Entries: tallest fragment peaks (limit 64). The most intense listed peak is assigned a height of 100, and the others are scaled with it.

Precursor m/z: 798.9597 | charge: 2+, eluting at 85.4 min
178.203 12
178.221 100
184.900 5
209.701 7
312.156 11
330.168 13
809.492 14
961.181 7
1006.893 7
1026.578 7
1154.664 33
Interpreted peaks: 809.492: y6, 1154.664: y9, 330.168: b3, 312.156: b3-H2O
Likeliest peptide: [+42.0106]-SSILPFTPPVVK[+114.0429]R (confidence 0.90)
Modified residues: acetylation on the N-terminus and a diglycine remnant of ubiquitin on K12; Molecular formula: C74H121N19O20; Mass error: +0.8 ppm; Backbone bonds with an ion: 3 of 12; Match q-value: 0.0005; Taxon: Homo sapiens; Measured neutral mass: 1595.905 Da; Order not fixed by the main ion series: S1-I3, P5-T7, P8-R13

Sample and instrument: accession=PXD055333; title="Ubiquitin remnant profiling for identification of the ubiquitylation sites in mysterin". The analysed material came from Homo sapiens. Conditions of this sample: strain: HEK293T; material: cells; extract: K-ε-GG ubiquitin remnant peptide enrichment. The digesting enzyme was trypsin. Instrument: Orbitrap Fusion Lumos (fragmentation by HCD).